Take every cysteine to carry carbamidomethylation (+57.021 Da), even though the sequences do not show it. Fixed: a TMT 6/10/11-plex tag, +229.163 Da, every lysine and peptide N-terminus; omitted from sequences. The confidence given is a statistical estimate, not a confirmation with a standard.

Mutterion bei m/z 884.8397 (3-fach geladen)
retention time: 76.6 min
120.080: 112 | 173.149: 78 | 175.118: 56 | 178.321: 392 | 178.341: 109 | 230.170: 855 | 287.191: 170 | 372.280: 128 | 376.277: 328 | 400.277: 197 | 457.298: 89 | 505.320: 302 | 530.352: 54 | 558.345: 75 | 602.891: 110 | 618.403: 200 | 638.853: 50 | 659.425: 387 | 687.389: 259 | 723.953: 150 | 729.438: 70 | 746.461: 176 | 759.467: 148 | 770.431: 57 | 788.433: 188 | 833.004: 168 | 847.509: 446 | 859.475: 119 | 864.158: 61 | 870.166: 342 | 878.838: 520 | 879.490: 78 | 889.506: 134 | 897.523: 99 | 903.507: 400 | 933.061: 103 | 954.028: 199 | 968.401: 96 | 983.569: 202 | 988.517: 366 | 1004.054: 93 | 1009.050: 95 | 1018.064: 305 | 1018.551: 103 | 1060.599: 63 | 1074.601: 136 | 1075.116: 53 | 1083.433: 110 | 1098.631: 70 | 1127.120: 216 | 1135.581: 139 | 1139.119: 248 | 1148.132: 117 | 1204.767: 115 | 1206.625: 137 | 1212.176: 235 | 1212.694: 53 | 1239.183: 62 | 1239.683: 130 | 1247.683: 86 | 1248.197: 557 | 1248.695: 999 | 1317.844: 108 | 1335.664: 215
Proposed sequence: GLGTETAEFAELKTQIEK (prob. 99%)
Modifications: only the fixed ones
Formula: C110[13C]12H201N24[15N]3O37
Calculated monoisotopic mass: 2651.4990 Da
Error: -0.7 ppm
Share of listed intensity explained: 66%
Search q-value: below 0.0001
Source protein: CAP-Gly domain-containing linker protein 1 (CLIP1, P30622)
Residues: 648-665
Taxon: Homo sapiens
Residues whose order the peaks leave open: none
Peaks accounted for: 120.080 -> imm. F; 230.170 -> whole tag; 287.191 -> b1+; 372.280 -> a2+; 376.277 -> y1+; 400.277 -> b2+; 457.298 -> b3+; 505.320 -> y2+; 530.352 -> a4+; 558.345 -> b4+; 602.891 -> y6++; 618.403 -> y3+; 659.425 -> y7++; 687.389 -> b5+; 723.953 -> y8++; 729.438 -> y4-NH3+; 746.461 -> y4+; 759.467 -> y9++; 770.431 -> b6-H2O+; 788.433 -> b6+; 833.004 -> y10++; 847.509 -> y5+; 859.475 -> b7+; 878.838 -> prec-H2O+++; 897.523 -> y11++; 903.507 -> b13++; 954.028 -> b14++; 983.569 -> y13++; 988.517 -> b8+; 1009.050 -> b15-H2O++; 1018.064 -> b15++; 1074.601 -> b16++; 1127.120 -> y16++; 1135.581 -> b9+; 1139.119 -> b17++; 1204.767 -> y6+; 1206.625 -> b10+; 1317.844 -> y7+; 1335.664 -> b11+

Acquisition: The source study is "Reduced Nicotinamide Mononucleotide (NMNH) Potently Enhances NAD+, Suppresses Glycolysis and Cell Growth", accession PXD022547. The sample was sourced from Homo sapiens. Sample conditions: material: cultured cells. For digestion, trypsin was used. How were the spectra acquired? On Orbitrap Fusion Lumos, using HCD.